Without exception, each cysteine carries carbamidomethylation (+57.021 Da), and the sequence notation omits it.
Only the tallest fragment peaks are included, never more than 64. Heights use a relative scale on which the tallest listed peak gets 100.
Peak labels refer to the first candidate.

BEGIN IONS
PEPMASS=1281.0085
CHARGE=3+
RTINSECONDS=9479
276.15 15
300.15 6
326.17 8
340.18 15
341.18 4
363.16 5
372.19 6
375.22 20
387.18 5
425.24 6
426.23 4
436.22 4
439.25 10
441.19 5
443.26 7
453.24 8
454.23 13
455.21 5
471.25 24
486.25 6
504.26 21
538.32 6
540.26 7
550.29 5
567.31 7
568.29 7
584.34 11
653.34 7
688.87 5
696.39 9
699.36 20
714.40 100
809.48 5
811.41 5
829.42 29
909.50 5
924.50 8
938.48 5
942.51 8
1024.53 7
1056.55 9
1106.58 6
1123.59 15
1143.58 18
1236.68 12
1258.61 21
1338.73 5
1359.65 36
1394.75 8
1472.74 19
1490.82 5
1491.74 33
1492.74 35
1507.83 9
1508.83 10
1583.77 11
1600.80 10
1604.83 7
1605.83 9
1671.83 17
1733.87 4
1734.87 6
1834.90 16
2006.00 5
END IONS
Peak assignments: y2 at 276.15 | y3 at 375.22 | y4 at 504.26 | y6 at 714.40 | y7 at 829.42 | y8 at 942.51 | y9 at 1056.55 | y10 at 1143.58 | y11 at 1258.61 | y12 at 1359.65 | y13 at 1472.74 | y14 at 1600.80 | y15 at 1671.83 | y16 at 1834.90 | b4 at 372.19 | b5 at 471.25 | b6 at 584.34 | b7 at 699.36 | b9 at 909.50 | b10 at 1024.53 | b11 at 1123.59 | b12 at 1236.68 | b14 at 1394.75 | b15 at 1507.83 | y4-H2O at 486.25 | y6-H2O at 696.39 | y7-H2O at 811.41 | y8-H2O at 924.50 | y14-NH3 at 1583.77 | b5-H2O at 453.24 | b5-NH3 at 454.23 | b6-NH3 at 567.31 | a5 at 443.26 | internal LEG at 300.15 | internal IDP at 326.17 | internal PIE at 340.18 | internal YAQ at 363.16 | internal SLEG at 387.18 | internal VIDP at 425.24 | internal IDPL at 439.25 | internal DPLD at 441.19 | internal PLDVI at 538.32 | internal PIEVE at 568.29 | b15 13C at 1508.83
Putative peptide: SLGNVIDPLDVITGISLEGLYAQLTDSNLDPIEVEK
Assignment confidence: high, 99%
Modifications: none | Molecular formula: C170H278N40O60 | Calculated mass: 3839.9932 Da | Precursor error: +2.7 ppm | Backbone bonds with an ion: 24 of 35 | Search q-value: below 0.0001 | Neutral mass: 3840.004 Da

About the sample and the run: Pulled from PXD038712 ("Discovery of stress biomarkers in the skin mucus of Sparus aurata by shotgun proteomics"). Sample from Sparus aurata. Recorded for this sample: material: skin mucus; treatment: repeated net-handling. Proteins were cut into peptides with trypsin. Instrument = Q Exactive.